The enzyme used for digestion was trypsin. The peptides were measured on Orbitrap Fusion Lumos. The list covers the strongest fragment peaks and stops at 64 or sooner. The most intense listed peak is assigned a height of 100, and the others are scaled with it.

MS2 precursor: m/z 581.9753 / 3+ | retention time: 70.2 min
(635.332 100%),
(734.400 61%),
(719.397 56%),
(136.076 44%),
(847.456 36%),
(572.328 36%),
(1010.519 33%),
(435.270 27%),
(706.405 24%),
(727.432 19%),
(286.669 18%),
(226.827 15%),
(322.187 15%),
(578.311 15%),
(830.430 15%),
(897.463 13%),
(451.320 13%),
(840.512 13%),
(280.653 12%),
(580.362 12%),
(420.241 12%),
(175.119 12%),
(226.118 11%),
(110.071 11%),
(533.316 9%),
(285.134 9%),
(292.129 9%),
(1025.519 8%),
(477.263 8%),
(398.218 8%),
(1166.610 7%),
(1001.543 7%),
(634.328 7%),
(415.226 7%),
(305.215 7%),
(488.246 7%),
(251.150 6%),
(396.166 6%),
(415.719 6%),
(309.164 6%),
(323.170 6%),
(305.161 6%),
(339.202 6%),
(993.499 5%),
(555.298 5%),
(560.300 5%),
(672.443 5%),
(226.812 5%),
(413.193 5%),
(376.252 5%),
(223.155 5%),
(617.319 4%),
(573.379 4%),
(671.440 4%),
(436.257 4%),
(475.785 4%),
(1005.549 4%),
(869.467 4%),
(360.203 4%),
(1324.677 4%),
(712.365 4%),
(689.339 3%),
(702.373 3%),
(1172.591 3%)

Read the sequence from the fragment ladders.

A neutral mass of 1742.904 Da follows from the precursor at m/z 581.9753 with charge 3+.

For the y series, read from the C-terminus and start from water plus a proton (19.018):
y1 175.119: +156.101 = R
y2 322.187: +147.068 = F
y3 435.270: +113.083 = L/I
y4 572.328: +137.058 = H
y5 719.397: +147.069 = F
y6 847.456: +128.059 = Q
y7 1010.519: +163.063 = Y
y? 1166.610: +156.091 = maybe R, or G + V; order not shown
y? 1324.677: +158.067 = maybe A + S, or G + T; order not shown
Last y ion to whole peptide (MH+): 419.23 = D with the terminal +304.21

b ladder as read from the N-terminus, with a proton (1.007) as the base:
b1 420.241: +419.234 = D with the terminal +304.21
b2 477.263: +57.022 = G
b3 578.311: +101.048 = T
b4 635.332: +57.021 = G
b5 734.400: +99.068 = V
b6 897.463: +163.063 = Y
b7 1025.519: +128.056 = Q
b8 1172.591: +147.072 = F

matched_peptide = [TMTpro]-DGTGVYQFHIFR; calculated_mass = 1742.906 Da. The ladders do not distinguish L from I.

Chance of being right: 0.99
Fragment ions:
b(4): 635.332
b(5): 734.400
y(5): 719.397
immonium Y: 136.076
y(6): 847.456
y(4): 572.328
y(7): 1010.519
y(3): 435.270
a(5): 706.405
y(4)^2: 286.669
y(2): 322.187
b(3): 578.311
y(6)-NH3: 830.430
b(6): 897.463
b(1): 420.241
y(1): 175.119
immonium H: 110.071
internal-FH: 285.134
internal-YQ: 292.129
b(7): 1025.519
b(2): 477.263
internal-FHI: 398.218
y(9): 1166.610
y(10)^2: 634.328
cleaved tag: 305.215
internal-HI: 251.150
y(6)-NH3^2: 415.719
y(2)-NH3: 305.161
y(7)-NH3: 993.499
y(8)^2: 555.298
b(3)-H2O: 560.300
internal-QFH: 413.193
internal-HI-CO: 223.155
b(4)-H2O: 617.319
a(6): 869.467
y(5)^2: 360.203
y(11): 1324.677
y(5)-NH3: 702.373
b(8): 1172.591